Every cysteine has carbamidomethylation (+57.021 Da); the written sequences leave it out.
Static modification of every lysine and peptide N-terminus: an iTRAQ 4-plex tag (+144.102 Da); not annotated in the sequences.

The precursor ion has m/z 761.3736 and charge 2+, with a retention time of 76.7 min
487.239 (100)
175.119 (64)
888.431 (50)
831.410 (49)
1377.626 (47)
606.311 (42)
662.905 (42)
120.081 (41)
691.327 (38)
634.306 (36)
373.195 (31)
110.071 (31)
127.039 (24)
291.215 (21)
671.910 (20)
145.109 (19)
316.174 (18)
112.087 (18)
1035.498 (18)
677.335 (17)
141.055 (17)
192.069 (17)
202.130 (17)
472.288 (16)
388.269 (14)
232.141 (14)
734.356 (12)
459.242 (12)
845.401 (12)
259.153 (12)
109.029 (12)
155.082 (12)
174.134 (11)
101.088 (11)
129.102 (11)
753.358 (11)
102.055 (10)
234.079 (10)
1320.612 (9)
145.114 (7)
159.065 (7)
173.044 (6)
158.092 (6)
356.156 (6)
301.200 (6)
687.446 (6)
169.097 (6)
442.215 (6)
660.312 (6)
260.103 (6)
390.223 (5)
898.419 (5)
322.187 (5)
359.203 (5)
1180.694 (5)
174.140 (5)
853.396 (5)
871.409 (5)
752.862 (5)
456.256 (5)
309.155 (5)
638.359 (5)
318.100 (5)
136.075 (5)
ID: GGGGNFGPGPGSNFR
How sure: 0.99
Alternatives: nothing close
Formula: C63[13C]3H96N21[15N]O20
Explained intensity: 61%
Bonds covered: 11 of 14
Protein match: Heterogeneous nuclear ribonucleoproteins A2/B1 (Hnrnpa2b1, O88569)
Position in protein: 214-228
Species: Mus musculus
Precursor neutral mass: 1520.733 Da
Matched peaks:
487.239 (100) "b5"
175.119 (64) "y1"
888.431 (50) "y9"
831.410 (49) "y8"
1377.626 (47) "n/a"
606.311 (42) "a6"
662.905 (42) "n/a"
120.081 (41) "imm. F"
691.327 (38) "b7"
634.306 (36) "b6"
373.195 (31) "b4"
110.071 (31) "n/a"
127.039 (24) "n/a"
291.215 (21) "n/a"
671.910 (20) "n/a"
145.109 (19) "intact tag"
316.174 (18) "b3"
112.087 (18) "imm. R-NH3"
1035.498 (18) "y10"
677.335 (17) "y6"
141.055 (17) "n/a"
192.069 (17) "n/a"
202.130 (17) "b1"
472.288 (16) "n/a"
388.269 (14) "n/a"
232.141 (14) "n/a"
734.356 (12) "y7"
459.242 (12) "a5"
845.401 (12) "b9"
259.153 (12) "b2"
109.029 (12) "n/a"
155.082 (12) "int. GP"
174.134 (11) "a1"
101.088 (11) "n/a"
129.102 (11) "n/a"
753.358 (11) "n/a"
102.055 (10) "n/a"
234.079 (10) "n/a"
1320.612 (9) "y14"
145.114 (7) "n/a"
159.065 (7) "n/a"
173.044 (6) "n/a"
158.092 (6) "y1-NH3"
356.156 (6) "int. PGSN"
301.200 (6) "n/a"
687.446 (6) "n/a"
169.097 (6) "n/a"
442.215 (6) "n/a"
660.312 (6) "y6-NH3"
260.103 (6) "n/a"
390.223 (5) "n/a"
898.419 (5) "n/a"
322.187 (5) "y2"
359.203 (5) "n/a"
1180.694 (5) "n/a"
174.140 (5) "n/a"
853.396 (5) "n/a"
871.409 (5) "y9-NH3"
752.862 (5) "precursor-NH3²⁺"
456.256 (5) "n/a"
309.155 (5) "int. GPGP"
638.359 (5) "n/a"
318.100 (5) "n/a"
136.075 (5) "n/a"

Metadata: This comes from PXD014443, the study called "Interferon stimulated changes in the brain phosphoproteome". The sample derives from Mus musculus. The study asks how type I interferon (IFN-α) changes protein phosphorylation in the brain. Primary mouse microglia and astrocytes were treated with IFN-α for 0, 5, 15 and 30 min, and cerebella of transgenic GIFN39 mice with brain-targeted IFN-α production were compared with wild-type mice. Conditions were multiplexed with isobaric labels, and peptides were split into phospho-enriched and non-phosphorylated populations with HILIC fractionation. Urea/thiourea lysis, reduction/alkylation, trypsin digestion, 4-plex iTRAQ labelling, phosphopeptide enrichment into single, multi and non-phosphorylated pools, offline HILIC fractionation (10 fractions), DDA on Q Exactive Plus. The proteins underwent trypsin digestion.